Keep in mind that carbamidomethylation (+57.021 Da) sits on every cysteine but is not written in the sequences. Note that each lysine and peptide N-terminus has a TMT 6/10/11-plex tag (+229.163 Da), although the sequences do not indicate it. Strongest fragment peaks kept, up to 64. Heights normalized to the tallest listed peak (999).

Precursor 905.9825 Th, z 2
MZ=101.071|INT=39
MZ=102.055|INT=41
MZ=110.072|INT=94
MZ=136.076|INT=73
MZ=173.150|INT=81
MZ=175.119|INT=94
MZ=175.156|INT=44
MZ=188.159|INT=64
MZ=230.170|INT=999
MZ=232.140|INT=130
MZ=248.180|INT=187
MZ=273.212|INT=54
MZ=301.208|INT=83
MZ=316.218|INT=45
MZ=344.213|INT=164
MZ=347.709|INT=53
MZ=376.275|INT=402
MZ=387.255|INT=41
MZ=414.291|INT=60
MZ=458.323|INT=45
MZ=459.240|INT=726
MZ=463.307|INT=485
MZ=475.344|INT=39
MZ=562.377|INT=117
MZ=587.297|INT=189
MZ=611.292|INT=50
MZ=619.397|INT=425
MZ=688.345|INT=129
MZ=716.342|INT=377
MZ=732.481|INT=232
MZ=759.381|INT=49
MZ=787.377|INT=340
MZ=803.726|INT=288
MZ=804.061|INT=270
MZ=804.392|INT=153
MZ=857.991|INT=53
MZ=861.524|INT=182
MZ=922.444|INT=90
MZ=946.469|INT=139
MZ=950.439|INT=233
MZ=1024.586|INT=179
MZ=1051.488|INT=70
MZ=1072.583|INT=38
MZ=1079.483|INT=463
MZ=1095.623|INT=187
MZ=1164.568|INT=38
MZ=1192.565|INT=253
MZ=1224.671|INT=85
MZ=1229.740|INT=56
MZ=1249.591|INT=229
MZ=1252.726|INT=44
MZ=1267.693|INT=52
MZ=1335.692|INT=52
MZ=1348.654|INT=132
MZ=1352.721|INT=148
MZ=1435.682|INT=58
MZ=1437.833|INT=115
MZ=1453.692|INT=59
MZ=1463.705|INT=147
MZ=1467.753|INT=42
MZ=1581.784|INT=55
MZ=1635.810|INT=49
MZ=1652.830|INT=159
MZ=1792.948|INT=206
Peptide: NDQEAYELGVSK, 99%
Molecular formula: C73[13C]8H129N17[15N]2O27
Mass error: -0.5 ppm
Bond coverage: 11 of 11
Precursor neutral mass: 1809.950 Da
Stretches of unproven order: none
Fragment ions: 101.071 imm(Q) | 102.055 imm(E) | 136.076 imm(Y) | 230.170 cleaved tag | 316.218 a1 | 344.213 b1 | 376.275 y1 | 459.240 b2 | 463.307 y2 | 562.377 y3 | 587.297 b3 | 619.397 y4 | 688.345 a4 | 716.342 b4 | 732.481 y5 | 759.381 a5 | 787.377 b5 | 861.524 y6 | 922.444 a6 | 950.439 b6 | 1024.586 y7 | 1051.488 a7 | 1079.483 b7 | 1095.623 y8 | 1164.568 a8 | 1192.565 b8 | 1224.671 y9 | 1249.591 b9 | 1335.692 y10-NH3 | 1348.654 b10 | 1352.721 y10 | 1435.682 b11 | 1467.753 y11

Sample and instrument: Sample: Staphylococcus aureus. Cleavage enzyme: trypsin. The peptides were measured on Q Exactive.